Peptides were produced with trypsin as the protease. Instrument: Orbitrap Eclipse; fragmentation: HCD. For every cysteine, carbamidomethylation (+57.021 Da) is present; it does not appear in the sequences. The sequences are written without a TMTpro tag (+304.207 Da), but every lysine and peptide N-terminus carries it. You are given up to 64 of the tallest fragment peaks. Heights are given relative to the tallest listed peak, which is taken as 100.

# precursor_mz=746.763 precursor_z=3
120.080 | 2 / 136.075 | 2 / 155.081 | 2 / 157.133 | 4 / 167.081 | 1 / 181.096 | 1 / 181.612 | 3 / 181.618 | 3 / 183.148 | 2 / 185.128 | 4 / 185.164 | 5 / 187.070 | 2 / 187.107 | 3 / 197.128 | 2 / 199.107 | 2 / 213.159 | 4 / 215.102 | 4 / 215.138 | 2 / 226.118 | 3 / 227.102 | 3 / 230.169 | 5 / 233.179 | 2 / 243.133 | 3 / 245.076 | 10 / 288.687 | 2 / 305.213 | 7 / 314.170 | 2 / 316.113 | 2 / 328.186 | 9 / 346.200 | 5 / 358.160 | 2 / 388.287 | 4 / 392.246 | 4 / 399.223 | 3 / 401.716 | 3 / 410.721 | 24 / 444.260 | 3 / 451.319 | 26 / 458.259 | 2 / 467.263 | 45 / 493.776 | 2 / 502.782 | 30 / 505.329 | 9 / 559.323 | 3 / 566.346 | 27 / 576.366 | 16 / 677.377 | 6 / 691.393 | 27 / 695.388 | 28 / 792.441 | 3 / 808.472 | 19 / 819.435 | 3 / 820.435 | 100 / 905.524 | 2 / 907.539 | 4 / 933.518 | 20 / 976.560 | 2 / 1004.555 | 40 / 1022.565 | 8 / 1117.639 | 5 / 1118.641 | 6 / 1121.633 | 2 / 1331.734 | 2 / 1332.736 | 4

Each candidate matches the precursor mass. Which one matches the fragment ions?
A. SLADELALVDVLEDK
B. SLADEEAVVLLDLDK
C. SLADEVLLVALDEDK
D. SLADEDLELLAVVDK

The peptide is SLADELALVDVLEDK (A). Ion types: b and y; matched: 16 for A, 9 for B, 8 for C and 7 for D.

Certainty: high, 99%
Labelled peaks:
820.435	b5
1004.555	b7
502.782	y6-H2O(2+)
695.388	y3
691.393	b4
566.346	y2
451.319	y1
933.518	b6
808.472	y4
576.366	b3
245.076	internal DE
328.186	internal LVD
505.329	b2
1022.565	y6
305.213	cleaved tag
1118.641	b8 isotope
677.377	y3-H2O
185.164	internal LV-CO
1117.639	b8
185.128	internal LA
392.246	b1
213.159	internal LV
215.102	internal VD
907.539	y5
157.133	internal LA-CO
187.107	internal VD-CO
399.223	internal ALVD
792.441	a5
243.133	internal EL
1121.633	y7
905.524	a6
187.070	internal AD
314.170	internal ELA
1331.734	b10
215.138	internal EL-CO
976.560	a7
316.113	internal ADE
358.160	internal DEL